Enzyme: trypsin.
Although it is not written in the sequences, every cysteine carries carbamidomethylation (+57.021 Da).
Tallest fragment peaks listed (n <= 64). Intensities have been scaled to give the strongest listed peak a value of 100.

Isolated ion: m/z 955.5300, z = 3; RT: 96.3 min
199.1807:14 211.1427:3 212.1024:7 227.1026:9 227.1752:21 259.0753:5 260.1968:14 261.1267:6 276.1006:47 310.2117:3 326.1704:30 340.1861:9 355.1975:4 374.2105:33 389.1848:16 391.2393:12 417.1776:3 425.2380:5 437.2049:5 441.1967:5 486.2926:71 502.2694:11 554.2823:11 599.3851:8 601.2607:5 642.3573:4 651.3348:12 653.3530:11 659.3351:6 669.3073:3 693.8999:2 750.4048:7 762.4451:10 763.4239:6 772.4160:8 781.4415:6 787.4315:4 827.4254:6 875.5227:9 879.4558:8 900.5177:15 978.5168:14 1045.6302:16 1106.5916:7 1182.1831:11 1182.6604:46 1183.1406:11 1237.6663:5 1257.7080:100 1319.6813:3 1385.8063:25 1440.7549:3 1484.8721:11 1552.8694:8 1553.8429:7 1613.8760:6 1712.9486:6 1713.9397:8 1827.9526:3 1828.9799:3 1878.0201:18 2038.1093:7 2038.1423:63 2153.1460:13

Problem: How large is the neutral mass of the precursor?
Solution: Using (m/z − 1.00728) × 3, the mass is 2863.568 Da.

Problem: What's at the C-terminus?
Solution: The residue is lysine (K).

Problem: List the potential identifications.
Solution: ILM(ox)QPLDPLDVEVKPDGIIYLPEIK
Confidence in the match: 99%
Not ruled out: none close

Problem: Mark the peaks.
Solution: 199.1807 -> a2, 211.1427 -> internal PL, 227.1026 -> internal PE, 227.1752 -> b2, 260.1968 -> y2, 261.1267 -> internal LM(ox), 276.1006 -> internal M(ox)Q, 310.2117 -> b3-CH4SO, 326.1704 -> internal PLD, 340.1861 -> internal LPE, 374.2105 -> b3, 389.1848 -> internal LM(ox)Q, 425.2380 -> internal PLDV, 441.1967 -> internal DPLD, 486.2926 -> y4, 502.2694 -> b4, 554.2823 -> internal PLDVE, 651.3348 -> internal PLDPLD, 653.3530 -> internal PLDVEV, 659.3351 -> internal PDGIIY, 762.4451 -> y6, 827.4254 -> b7, 875.5227 -> y7, 1045.6302 -> y9, 1237.6663 -> y22-NH3++, 1257.7080 -> y11, 1385.8063 -> y12, 1484.8721 -> y13, 2038.1423 -> y18

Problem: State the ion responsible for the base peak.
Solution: The ion y11 accounts for m/z 1257.7080: the last 11 residues (PDGIIYLPEIK), charge 1+.

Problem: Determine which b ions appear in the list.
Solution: b2, b3, b4 and b7.

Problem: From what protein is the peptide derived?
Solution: Mitochondrial genome maintenance protein MGM101 (SMACR_00727, A0A8S8ZY26), residues 188 to 212.